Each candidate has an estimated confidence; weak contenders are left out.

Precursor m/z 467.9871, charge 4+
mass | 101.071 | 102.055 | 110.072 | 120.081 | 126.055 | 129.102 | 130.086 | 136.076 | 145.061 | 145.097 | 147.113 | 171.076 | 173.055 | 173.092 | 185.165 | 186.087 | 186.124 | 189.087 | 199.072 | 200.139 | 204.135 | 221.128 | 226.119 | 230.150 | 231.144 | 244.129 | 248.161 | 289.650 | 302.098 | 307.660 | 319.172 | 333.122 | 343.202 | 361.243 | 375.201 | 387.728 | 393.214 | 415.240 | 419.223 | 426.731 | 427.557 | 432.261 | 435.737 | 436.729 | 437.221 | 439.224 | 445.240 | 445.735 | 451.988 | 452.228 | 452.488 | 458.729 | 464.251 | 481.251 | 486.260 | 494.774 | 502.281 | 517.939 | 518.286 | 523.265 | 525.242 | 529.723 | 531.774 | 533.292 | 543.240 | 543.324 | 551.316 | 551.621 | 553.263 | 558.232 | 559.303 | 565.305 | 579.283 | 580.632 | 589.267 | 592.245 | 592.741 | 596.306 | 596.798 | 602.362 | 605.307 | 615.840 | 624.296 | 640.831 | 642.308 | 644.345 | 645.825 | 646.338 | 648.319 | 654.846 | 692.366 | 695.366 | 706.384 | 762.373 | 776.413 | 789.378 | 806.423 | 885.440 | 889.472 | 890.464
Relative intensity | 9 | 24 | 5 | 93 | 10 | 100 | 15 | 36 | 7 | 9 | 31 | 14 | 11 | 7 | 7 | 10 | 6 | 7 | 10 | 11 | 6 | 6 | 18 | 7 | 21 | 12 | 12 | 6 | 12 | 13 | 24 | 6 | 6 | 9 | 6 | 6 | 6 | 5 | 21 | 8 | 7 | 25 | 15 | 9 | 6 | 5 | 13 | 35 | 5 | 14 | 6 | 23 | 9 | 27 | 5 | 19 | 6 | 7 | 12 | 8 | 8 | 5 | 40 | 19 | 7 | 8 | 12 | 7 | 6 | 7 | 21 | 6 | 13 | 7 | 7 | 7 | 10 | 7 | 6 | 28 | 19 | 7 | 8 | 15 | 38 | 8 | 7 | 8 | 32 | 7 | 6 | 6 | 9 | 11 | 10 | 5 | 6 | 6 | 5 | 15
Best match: M[+15.9949]EVNVYNIKGEDTGRK 0.90
Modifications: oxidation on M1; Molecular formula: C78H129N23O28S; Monoisotopic mass: 1867.9098 Da; Error: +5.1 ppm; Share of listed intensity explained: 27%; Cleavages seen: 7 of 15; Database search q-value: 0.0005; Observed mass: 1867.919 Da
Matched peaks: 102.055 = Imm-E | 129.102 = y(1)-H2O+ | 130.086 = y(1)-NH3+ | 136.076 = Imm-Y | 147.113 = y(1)+ | 231.144 = y(4)++ | 427.557 = y(11)+++ | 436.729 = y(8)-H2O++ | 437.221 = y(8)-NH3++ | 445.735 = y(8)++ | 502.281 = y(9)++ | 559.303 = y(10)++ | 589.267 = b(5)+ | 640.831 = y(11)++ | 762.373 = y(7)+ | 890.464 = y(8)+
Probable co-eluting peptide: AGGM[+15.9949]GLISGR (2+, m/z 467.74): 186.087 = b(3)+ | 319.172 = y(3)+ | 333.122 = b(4)+ | 602.362 = y(6)+

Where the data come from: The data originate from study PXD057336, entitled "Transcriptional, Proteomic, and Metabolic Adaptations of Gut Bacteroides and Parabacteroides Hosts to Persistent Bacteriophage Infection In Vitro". Digest: trypsin. Acquired on Orbitrap Exploris 480 with HCD.